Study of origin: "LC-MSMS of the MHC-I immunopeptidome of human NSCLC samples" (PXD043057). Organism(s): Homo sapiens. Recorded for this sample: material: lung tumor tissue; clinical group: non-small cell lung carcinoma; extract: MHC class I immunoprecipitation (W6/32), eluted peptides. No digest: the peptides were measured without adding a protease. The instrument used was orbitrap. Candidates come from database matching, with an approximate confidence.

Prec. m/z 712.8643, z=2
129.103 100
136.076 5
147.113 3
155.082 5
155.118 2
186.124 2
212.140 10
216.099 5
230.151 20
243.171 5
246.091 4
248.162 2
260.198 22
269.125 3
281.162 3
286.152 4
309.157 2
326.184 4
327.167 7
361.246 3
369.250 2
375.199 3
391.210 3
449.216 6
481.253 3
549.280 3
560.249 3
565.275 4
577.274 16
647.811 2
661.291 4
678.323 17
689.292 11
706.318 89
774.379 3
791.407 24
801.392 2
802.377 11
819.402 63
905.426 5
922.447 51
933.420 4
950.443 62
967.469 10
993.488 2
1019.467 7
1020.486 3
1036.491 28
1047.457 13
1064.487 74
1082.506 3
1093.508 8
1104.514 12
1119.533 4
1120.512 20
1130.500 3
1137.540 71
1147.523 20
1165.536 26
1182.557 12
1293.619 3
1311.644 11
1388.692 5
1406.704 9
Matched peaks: 136.076 -> imm. Y, 212.140 -> TK-H2O internal, 216.099 -> NT internal, 230.151 -> TK internal, 243.171 -> y2-NH3, 246.091 -> MN internal, 260.198 -> y2, 269.125 -> b2-NH3, 286.152 -> b2, 361.246 -> y3, 449.216 -> b3, 549.280 -> a4, 560.249 -> b4-NH3, 577.274 -> b4, 678.323 -> a5, 689.292 -> b5-NH3, 706.318 -> b5, 791.407 -> a6, 801.392 -> b6-H2O, 802.377 -> b6-NH3, 819.402 -> b6, 922.447 -> a7, 933.420 -> b7-NH3, 950.443 -> b7, 1036.491 -> a8, 1047.457 -> b8-NH3, 1064.487 -> b8, 1137.540 -> a9, 1147.523 -> b9-H2O, 1165.536 -> b9, 1293.619 -> b10
Rank 1: REYQELMNTKL
Conf.: 99%
Precursor mass error: +0.8 ppm
Share of listed intensity explained: 72%
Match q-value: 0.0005
From protein: Keratin, type II cytoskeletal 5 (KRT5, P13647)
Position in protein: 451-461
Species: Homo sapiens
Stretches of unproven order: R1-E2